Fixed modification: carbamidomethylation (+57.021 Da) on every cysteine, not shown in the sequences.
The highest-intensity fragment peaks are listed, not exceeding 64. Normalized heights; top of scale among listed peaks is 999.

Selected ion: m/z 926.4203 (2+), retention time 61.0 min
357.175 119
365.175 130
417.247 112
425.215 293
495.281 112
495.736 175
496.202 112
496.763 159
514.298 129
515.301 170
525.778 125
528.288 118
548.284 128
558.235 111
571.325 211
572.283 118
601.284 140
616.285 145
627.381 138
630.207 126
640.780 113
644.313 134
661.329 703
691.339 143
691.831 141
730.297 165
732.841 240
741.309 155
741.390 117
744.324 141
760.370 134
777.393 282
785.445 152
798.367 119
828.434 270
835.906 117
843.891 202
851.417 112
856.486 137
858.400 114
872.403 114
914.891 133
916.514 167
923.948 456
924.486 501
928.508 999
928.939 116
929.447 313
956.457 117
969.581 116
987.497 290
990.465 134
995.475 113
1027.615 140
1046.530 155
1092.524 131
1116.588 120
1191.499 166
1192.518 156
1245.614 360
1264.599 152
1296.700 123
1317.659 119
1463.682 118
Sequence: GPASSGTGDWQFPQAQAF (confidence 0.60); other (confidence 0.40)
Observed mass: 1850.826 Da
Fragment annotation: 661.33: y6, 1191.50: b12, 730.30: b9, 644.31: y6-NH3, 365.18: y3

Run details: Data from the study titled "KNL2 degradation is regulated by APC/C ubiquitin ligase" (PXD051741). The biological source of the sample is Arabidopsis thaliana. Sample conditions: extract: IgG bead affinity purification, in-gel tryptic digest. The proteins had been digested by trypsin. The mass spectrometer was maXis.